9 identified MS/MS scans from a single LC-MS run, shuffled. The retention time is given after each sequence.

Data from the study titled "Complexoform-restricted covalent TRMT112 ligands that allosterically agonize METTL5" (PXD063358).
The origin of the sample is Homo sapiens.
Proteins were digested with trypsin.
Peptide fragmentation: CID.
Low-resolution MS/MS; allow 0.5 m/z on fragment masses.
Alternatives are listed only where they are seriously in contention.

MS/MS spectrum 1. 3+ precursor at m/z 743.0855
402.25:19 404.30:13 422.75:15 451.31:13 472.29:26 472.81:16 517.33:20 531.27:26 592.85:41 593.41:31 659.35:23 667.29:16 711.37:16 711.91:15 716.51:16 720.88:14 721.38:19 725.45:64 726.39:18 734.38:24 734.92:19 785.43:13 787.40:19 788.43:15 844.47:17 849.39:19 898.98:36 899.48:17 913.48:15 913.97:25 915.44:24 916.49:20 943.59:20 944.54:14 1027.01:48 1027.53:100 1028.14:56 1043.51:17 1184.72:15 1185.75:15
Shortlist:
1. (tmtpro)-VIAQQVQLQQQQEQVR 99%
Assigned peaks: 402.25 (y3); 404.30 (b1); 517.33 (b2); 531.27 (y4); 592.85 (b8++); 659.35 (y5); 711.91 (b10-H2O++); 716.51 (b4); 721.38 (b10++); 785.43 (b11++); 787.40 (y6); 844.47 (b5); 913.97 (b13++); 915.44 (y7); 943.59 (b6); 944.54 (b6 M+1); 1027.53 (b15++); 1043.51 (y8); 1184.72 (b8)
Eluted at 51.3 min

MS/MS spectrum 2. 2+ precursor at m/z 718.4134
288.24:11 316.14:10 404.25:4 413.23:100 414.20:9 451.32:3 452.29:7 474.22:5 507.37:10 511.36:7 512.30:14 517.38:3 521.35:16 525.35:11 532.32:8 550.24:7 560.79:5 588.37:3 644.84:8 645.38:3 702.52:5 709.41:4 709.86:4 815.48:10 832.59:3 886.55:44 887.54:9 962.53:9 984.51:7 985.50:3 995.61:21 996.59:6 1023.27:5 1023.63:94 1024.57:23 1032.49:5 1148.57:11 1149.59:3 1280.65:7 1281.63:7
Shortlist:
1. (tmtpro)-VLANLAHPPAE 99%
Assigned peaks: 316.14 (y3); 404.25 (b1); 413.23 (y4); 414.20 (y4 M+1); 451.32 (y9-H2O++); 512.30 (b7++); 517.38 (b2); 532.32 (y5-H2O); 550.24 (y5); 560.79 (b8++); 588.37 (b3); 644.84 (b10++); 702.52 (b4); 709.41 (parent-H2O++); 815.48 (b5); 886.55 (b6); 887.54 (b6 M+1); 995.61 (a7); 1023.63 (b7); 1024.57 (b7 M+1); 1032.49 (y10)
Eluted at 67.6 min

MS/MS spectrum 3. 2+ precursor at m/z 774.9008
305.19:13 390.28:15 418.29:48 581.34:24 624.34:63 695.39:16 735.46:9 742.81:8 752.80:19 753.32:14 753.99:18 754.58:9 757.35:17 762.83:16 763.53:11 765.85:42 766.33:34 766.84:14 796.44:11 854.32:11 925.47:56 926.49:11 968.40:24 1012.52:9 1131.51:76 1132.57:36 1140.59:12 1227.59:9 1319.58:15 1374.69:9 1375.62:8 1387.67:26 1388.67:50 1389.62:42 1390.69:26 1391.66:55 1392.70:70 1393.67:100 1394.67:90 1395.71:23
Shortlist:
1. (tmtpro)-LYNTESQSFR 99%
Assigned peaks: 305.19 (y2-NH3); 390.28 (a1); 418.29 (b1); 581.34 (b2); 624.34 (y5); 695.39 (b3); 753.32 (y6); 765.85 (parent-H2O++); 796.44 (b4); 854.32 (y7); 925.47 (b5); 926.49 (b5 M+1); 968.40 (y8); 1012.52 (b6); 1131.51 (y9); 1132.57 (y9 M+1); 1140.59 (b7); 1227.59 (b8); 1374.69 (b9); 1375.62 (b9 M+1)
Eluted at 38.6 min

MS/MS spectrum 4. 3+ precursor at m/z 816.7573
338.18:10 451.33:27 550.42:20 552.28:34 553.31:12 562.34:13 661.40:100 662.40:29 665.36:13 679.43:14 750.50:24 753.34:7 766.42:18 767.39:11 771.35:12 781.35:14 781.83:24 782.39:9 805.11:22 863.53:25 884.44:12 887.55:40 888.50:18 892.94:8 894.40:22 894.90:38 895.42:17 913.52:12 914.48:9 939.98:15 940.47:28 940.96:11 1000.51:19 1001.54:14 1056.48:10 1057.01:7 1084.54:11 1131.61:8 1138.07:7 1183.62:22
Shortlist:
1. (tmtpro)-GTVVPEPFSTESFTLDVYR 99%
Assigned peaks: 338.18 (y2); 552.28 (y4); 553.31 (y4 M+1); 562.34 (b3); 661.40 (b4); 662.40 (b4 M+1); 665.36 (y5); 766.42 (y6); 767.39 (y6 M+1); 781.83 (y13++); 887.55 (b6); 888.50 (b6 M+1); 892.94 (b14++); 894.90 (y15++); 913.52 (y7); 914.48 (y7 M+1); 939.98 (b15-H2O++); 1000.51 (y8); 1001.54 (y8 M+1); 1131.61 (b8); 1138.07 (b18++)
Eluted at 126.6 min

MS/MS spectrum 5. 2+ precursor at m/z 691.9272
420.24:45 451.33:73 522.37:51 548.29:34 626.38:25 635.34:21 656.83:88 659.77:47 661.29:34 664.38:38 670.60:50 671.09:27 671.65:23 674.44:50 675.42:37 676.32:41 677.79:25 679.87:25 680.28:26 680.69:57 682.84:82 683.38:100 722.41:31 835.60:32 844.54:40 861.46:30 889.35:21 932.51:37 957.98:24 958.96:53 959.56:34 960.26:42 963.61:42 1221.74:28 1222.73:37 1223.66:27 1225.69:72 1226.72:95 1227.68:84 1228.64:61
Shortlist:
1. (tmtpro)-DQLSIAK(tmtpro) 99%
Assigned peaks: 420.24 (b1); 451.33 (y1); 522.37 (y2); 548.29 (b2); 635.34 (y3); 661.29 (b3); 682.84 (parent-H2O++); 722.41 (y4); 835.60 (y5); 861.46 (b5); 932.51 (b6); 963.61 (y6)
Eluted at 45.7 min

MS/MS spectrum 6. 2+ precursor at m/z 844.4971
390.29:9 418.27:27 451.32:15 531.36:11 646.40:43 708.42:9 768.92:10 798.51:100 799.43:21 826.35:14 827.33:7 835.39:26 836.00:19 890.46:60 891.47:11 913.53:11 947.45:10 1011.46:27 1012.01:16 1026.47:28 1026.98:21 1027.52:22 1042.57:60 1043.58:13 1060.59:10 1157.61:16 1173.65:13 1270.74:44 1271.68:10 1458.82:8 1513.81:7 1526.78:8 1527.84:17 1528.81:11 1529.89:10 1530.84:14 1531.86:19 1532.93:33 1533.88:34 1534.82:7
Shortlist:
1. (tmtpro)-IIDEDGLLNLIR 99%
Assigned peaks: 390.29 (a1); 418.27 (b1); 531.36 (b2); 646.40 (b3); 798.51 (y7); 799.43 (y7 M+1); 835.39 (parent-H2O++); 890.46 (b5); 891.47 (b5 M+1); 913.53 (y8); 947.45 (b6); 1042.57 (y9); 1043.58 (y9 M+1); 1060.59 (b7); 1157.61 (y10); 1173.65 (b8); 1270.74 (y11); 1271.68 (y11 M+1); 1513.81 (b11)
Eluted at 137.1 min

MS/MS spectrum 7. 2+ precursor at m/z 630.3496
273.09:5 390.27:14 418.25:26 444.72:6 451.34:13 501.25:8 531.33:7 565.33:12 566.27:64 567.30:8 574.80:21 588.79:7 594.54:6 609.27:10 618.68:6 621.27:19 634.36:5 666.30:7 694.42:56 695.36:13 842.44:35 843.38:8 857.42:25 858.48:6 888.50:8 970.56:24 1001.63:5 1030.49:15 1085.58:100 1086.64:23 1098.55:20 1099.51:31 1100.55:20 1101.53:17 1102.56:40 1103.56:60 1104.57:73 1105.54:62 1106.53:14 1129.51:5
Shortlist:
1. (tmtpro)-IFEYLDR 90%
2. (tmtpro)-IFEYIDR 10%
Mass alone cannot separate the I and L versions.
Assigned peaks for the first candidate: 273.09 (y2-NH3); 390.27 (a1); 418.25 (b1); 565.33 (b2); 566.27 (y4); 567.30 (y4 M+1); 621.27 (parent-H2O++); 666.30 (a3); 694.42 (b3); 695.36 (y5); 842.44 (y6); 843.38 (y6 M+1); 857.42 (b4); 858.48 (b4 M+1); 970.56 (b5); 1085.58 (b6); 1086.64 (b6 M+1)
Eluted at 88.5 min

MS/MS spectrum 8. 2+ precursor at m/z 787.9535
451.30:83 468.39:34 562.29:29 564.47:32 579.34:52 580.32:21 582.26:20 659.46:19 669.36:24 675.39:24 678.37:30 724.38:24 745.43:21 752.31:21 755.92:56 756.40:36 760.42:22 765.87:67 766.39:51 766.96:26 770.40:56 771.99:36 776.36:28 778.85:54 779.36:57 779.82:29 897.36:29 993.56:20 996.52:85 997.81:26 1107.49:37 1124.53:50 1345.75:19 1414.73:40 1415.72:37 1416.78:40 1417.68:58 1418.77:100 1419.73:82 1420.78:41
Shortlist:
1. (tmtpro)-YNSDLVQK(tmtpro) 99%
Assigned peaks: 451.30 (y1); 562.29 (y2-NH3); 579.34 (y2); 580.32 (y2 M+1); 582.26 (b2); 669.36 (b3); 678.37 (y3); 779.36 (parent-H2O++); 897.36 (b5); 993.56 (y6); 996.52 (b6); 1107.49 (y7); 1124.53 (b7)
Eluted at 43.3 min

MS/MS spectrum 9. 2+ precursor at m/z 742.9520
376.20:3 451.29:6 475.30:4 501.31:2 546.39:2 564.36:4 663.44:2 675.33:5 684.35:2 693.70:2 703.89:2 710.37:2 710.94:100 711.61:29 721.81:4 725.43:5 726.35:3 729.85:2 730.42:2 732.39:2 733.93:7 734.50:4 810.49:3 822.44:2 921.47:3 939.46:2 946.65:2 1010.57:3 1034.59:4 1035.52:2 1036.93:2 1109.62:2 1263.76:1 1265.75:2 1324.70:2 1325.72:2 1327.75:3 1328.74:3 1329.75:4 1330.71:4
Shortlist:
1. (tmtpro)-AVAEM(ox)VLK(tmtpro) 99%
Assigned peaks: 376.20 (b1); 451.29 (y1); 475.30 (b2); 564.36 (y2); 663.44 (y3); 675.33 (b4); 733.93 (parent-H2O++); 810.49 (y4); 822.44 (b5); 939.46 (y5); 1010.57 (y6); 1034.59 (b7); 1035.52 (b7 M+1)
Eluted at 54.7 min